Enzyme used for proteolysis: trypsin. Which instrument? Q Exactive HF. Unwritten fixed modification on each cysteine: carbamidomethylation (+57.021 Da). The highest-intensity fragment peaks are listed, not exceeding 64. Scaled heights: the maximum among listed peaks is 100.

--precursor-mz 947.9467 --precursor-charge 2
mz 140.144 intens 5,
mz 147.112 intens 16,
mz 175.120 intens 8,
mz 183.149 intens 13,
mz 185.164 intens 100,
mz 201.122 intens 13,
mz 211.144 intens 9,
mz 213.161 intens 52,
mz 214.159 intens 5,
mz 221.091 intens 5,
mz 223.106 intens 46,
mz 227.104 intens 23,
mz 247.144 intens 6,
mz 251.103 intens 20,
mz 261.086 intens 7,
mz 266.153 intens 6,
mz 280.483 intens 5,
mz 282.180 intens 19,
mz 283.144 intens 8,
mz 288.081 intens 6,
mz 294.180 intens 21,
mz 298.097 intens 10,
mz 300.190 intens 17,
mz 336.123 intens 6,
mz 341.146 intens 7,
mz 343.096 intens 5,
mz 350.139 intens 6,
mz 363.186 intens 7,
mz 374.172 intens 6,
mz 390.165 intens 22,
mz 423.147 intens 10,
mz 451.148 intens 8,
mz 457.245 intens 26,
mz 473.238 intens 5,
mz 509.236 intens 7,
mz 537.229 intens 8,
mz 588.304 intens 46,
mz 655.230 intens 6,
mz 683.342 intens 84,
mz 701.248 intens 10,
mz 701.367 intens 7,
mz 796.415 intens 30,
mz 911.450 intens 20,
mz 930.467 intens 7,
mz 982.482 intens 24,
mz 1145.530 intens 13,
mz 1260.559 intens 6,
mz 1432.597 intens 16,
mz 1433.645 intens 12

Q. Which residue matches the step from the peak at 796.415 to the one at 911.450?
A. Peak-to-peak difference 115.035; matches aspartate (D), residue mass 115.027.

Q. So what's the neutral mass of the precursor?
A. From (m/z − 1.00728) × 2 we get 1893.879 Da.

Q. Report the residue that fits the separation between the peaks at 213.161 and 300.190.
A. For a gap of 87.029, the match is serine (S), with residue mass 87.032.

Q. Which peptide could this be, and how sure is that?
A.
- VISYGDDYADLPEYFK (high, 90%)

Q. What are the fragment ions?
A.
147.11 → y1+
183.15 → internal-LP-CO
185.16 → a2+
201.12 → internal-IS
211.14 → internal-LP
213.16 → b2+
221.09 → internal-YG
223.11 → internal-SY-CO
227.10 → internal-PE
251.10 → internal-SY
282.18 → b3-H2O+
288.08 → internal-GDD
294.18 → y2+
300.19 → b3+
390.17 → internal-PEY
423.15 → internal-SYGD
451.15 → internal-YGDD
457.25 → y3+
537.23 → internal-PEYF
683.34 → y5+
796.42 → y6+
911.45 → y7+
982.48 → y8+
1145.53 → y9+
1260.56 → y10+

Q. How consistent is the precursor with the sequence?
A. From the calculated m/z, 947.9409, an error of +6.1 ppm follows.